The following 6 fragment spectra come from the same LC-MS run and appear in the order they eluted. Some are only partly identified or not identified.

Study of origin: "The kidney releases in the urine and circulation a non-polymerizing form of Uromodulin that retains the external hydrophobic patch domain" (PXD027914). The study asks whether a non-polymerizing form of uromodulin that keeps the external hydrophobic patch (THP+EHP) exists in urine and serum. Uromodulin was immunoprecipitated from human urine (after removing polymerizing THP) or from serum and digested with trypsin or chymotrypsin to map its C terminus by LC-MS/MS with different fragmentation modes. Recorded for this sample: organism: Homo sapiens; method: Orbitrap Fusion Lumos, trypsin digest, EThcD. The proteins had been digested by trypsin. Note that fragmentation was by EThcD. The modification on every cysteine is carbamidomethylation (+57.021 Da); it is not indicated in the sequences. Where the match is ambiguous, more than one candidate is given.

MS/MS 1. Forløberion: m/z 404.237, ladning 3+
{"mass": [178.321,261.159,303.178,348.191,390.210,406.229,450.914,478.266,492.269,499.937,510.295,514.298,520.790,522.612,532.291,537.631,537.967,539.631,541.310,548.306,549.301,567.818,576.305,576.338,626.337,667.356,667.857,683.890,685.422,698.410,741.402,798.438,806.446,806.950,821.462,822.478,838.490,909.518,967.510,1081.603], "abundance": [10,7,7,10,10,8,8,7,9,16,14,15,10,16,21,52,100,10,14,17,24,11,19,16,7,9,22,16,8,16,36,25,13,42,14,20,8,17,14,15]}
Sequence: VKGPDAVHLFK
Est. probability: 99%
Chemical formula: C57H91N15O14
Ion assignments:
| m/z | ion |
|---|---|
| 548.306 | z(10)++ |
| 698.410 | z(6)+ |
| 514.298 | c(5)+ |
| 1081.603 | c(10)+ |
| 821.462 | c(8)+ |
| 967.510 | z(9)+ |
| 541.310 | c(10)++ |
| 492.269 | y(9)++ |
| 406.229 | y(7)-H2O++ |

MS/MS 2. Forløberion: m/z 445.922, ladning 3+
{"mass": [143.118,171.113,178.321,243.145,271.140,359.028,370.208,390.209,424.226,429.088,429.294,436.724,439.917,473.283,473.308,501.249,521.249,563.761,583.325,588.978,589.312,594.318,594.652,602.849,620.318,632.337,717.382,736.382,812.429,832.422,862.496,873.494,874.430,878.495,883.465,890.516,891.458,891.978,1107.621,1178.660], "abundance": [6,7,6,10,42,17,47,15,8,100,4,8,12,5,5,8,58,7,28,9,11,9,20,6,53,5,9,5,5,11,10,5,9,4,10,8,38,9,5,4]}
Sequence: GLSGNIIGLHQAR
Est. probability: 90%
Chemical formula: C57H98N20O17
Ion assignments:
| m/z | ion |
|---|---|
| 583.325 | y(11)++ |
| 439.917 | prec-H2O+++ |
| 890.516 | y(8)-NH3+ |
| 171.113 | b(2)+ |
| 143.118 | a(2)+ |
| 1107.621 | c(11)+ |
| 1178.660 | c(12)+ |

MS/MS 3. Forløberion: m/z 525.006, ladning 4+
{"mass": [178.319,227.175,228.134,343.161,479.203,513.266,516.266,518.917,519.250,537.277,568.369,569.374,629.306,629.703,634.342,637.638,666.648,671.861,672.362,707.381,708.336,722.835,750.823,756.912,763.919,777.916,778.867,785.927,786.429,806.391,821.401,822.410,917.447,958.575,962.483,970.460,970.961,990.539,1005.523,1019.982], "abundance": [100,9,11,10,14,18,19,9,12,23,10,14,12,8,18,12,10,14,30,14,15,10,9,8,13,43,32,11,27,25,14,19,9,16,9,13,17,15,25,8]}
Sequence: VSGVADHYADSDEHALALAR
Est. probability: 90%
Chemical formula: C89H137N27O32
Ion assignments:
| m/z | ion |
|---|---|
| 970.961 | c(19)++ 13C |
| 708.336 | z(13)++ |
| 970.460 | c(19)++ |
| 637.638 | y(18)+++ |
| 666.648 | y(19)+++ |
| 917.447 | c(9)+ |
| 750.823 | c(14)++ |
Probable co-eluting peptide: AGVDGIFTNR, charge 2, m/z 525.27; its peaks: b(3)+ 228.134, b(4)+ 343.161, b(6)+ 513.266, y(4)+ 537.277, y(6)+ 707.381, y(7)+ 822.410

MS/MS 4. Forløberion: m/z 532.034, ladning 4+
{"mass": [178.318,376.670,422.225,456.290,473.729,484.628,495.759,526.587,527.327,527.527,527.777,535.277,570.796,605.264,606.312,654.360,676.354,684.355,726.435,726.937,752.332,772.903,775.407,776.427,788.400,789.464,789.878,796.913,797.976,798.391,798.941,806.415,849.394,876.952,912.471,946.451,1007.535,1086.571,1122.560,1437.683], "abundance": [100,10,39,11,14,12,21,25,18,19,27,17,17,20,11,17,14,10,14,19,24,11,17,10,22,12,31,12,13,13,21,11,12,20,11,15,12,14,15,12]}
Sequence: QMLNALSDVLNKAEAHATAK
Est. probability: 90%
Chemical formula: C90H153N27O30S
Ion assignments:
| m/z | ion |
|---|---|
| 527.777 | prec-NH3++++ |
| 876.952 | y(17)++ |
| 527.527 | prec-H2O++++ |
| 775.407 | c(7)+ |
| 676.354 | z(13)++ |
| 912.471 | c(17)++ |
| 772.903 | c(14)++ |
| 684.355 | y(13)++ |

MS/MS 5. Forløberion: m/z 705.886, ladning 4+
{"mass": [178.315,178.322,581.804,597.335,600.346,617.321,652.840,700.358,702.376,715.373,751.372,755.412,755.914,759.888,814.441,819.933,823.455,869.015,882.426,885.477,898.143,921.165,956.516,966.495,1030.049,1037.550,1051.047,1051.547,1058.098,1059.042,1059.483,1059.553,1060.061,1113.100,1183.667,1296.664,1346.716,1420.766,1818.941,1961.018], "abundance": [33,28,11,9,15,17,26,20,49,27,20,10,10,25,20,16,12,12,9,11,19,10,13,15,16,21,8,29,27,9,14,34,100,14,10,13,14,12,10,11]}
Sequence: LHLDTLATTSLETLKLNYPDHPSLK
Est. probability: 60%
Ion assignments:
| m/z | ion |
|---|---|
| 819.933 | z(14)++ |
| 1113.100 | z(20)++ |
| 1183.667 | c(11)+ |
| 755.914 | b(14)++ 13C |
| 755.412 | b(14)++ |
| 597.335 | c(5)+ |

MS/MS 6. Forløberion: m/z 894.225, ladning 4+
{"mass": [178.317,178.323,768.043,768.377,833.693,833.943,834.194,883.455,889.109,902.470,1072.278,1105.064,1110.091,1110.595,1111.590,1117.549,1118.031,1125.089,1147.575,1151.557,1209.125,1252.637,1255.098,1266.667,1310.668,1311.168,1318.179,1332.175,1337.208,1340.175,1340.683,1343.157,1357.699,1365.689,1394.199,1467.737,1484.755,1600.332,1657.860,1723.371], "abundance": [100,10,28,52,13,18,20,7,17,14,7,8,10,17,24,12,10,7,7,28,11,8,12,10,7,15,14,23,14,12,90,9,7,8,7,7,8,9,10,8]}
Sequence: RSDLNEGLRPAMEVWAHVQSLPEPGFAVVALGK
Est. probability: 90%
Chemical formula: C160H253N45O46S
Ion assignments:
| m/z | ion |
|---|---|
| 1340.683 | b(12)+ |
| 1337.208 | z(25)++ |
| 902.470 | c(8)+ |
| 1657.860 | z(31)++ |
| 1600.332 | z(30)++ |
| 1252.637 | c(22)++ |
| 1365.689 | c(24)++ |
| 1357.699 | c(12)+ |
| 1467.737 | c(26)++ |
| 1147.575 | c(20)++ |
| 1394.199 | c(25)++ |